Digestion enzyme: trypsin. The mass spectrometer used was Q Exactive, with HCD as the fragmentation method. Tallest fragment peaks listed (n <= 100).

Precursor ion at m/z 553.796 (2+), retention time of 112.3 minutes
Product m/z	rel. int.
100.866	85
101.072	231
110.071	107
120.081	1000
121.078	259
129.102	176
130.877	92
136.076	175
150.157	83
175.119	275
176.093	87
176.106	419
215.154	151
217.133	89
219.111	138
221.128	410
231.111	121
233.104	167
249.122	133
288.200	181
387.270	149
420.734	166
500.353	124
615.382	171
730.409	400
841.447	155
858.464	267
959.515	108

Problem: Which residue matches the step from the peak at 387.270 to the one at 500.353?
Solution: Subtraction gives 113.083, which matches the residue mass of leucine or isoleucine (L/I) (113.084).

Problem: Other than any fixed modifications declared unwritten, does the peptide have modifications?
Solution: Nope.

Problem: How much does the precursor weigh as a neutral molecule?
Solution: 1105.577 Da = 2 × (m/z − 1.00728).

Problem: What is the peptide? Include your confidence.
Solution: FTQDDIVLR, probability 99%

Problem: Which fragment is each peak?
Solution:
* 175.12 = y1
* 288.20 = y2
* 387.27 = y3
* 500.35 = y4
* 615.38 = y5
* 730.41 = y6
* 858.46 = y7
* 959.52 = y8
* 249.12 = b2
* 841.45 = y7-NH3
* 420.73 = y7-H2O²⁺
* 231.11 = b2-H2O
* 221.13 = a2
* 101.07 = imm(Q)
* 120.08 = imm(F)

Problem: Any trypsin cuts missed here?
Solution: No missed cleavages.